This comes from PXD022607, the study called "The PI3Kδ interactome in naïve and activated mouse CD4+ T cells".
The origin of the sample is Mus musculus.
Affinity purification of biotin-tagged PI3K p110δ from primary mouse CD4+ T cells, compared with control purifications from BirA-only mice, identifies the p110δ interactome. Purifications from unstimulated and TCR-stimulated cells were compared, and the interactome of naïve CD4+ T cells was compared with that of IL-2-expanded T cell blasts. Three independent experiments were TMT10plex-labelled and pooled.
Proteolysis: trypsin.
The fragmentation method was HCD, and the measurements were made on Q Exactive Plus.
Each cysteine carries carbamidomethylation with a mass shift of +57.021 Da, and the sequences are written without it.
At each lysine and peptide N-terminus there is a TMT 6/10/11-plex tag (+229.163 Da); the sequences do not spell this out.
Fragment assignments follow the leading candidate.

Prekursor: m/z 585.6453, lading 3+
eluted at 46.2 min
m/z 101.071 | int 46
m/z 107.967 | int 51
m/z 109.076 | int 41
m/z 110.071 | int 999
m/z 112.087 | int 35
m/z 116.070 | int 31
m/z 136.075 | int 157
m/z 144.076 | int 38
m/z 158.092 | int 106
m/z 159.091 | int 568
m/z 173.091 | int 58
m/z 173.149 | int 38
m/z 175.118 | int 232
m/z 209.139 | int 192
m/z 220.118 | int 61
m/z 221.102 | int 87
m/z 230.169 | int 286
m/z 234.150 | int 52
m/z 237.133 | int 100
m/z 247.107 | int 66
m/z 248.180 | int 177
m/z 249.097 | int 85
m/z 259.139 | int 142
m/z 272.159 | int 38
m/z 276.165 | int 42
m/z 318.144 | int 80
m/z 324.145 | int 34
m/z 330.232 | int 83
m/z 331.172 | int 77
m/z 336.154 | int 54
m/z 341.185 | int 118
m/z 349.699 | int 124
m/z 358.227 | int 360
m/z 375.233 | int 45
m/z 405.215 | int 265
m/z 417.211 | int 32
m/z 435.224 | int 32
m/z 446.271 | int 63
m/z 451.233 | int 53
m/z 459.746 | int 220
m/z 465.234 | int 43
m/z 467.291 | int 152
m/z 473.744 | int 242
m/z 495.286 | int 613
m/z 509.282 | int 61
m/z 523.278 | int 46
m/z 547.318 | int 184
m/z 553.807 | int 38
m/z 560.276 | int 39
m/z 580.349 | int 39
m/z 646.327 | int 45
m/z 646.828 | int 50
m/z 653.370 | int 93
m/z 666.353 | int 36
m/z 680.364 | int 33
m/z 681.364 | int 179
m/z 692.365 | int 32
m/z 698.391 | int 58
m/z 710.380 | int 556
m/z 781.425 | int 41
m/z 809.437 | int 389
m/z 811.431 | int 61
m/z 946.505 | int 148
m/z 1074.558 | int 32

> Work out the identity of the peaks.
101.071 Imm-Q | 110.071 Imm-H | 112.087 Imm-R-NH3 | 136.075 Imm-Y | 158.092 y1-NH3 | 159.091 Imm-W | 173.091 int(TA) | 175.118 y1 | 209.139 int(HV-CO) | 230.169 tag ion | 237.133 int(HV) | 259.139 y2-NH3 | 272.159 int(TAV) | 276.165 y2 | 318.144 int(YTA-H2O) | 324.145 int(HW) | 330.232 a1 | 336.154 int(YTA) | 341.185 b3^2 | 358.227 b1 | 375.233 y3 | 405.215 b4^2 | 435.224 int(VYTA) | 446.271 y4 | 465.234 b5-NH3^2 | 467.291 a2 | 473.744 b5^2 | 495.286 b2 | 523.278 b6^2 | 547.318 y5 | 646.327 b8-H2O^2 | 646.828 b8-H2O^2 13C | 653.370 a3 | 681.364 b3 | 692.365 y6-H2O | 710.380 y6 | 946.505 y8 | 1074.558 y9

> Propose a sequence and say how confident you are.
QHWQHVYTAVTR (very strong, 99%)

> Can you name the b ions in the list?
b1, b2, b3, b4, b5 and b6.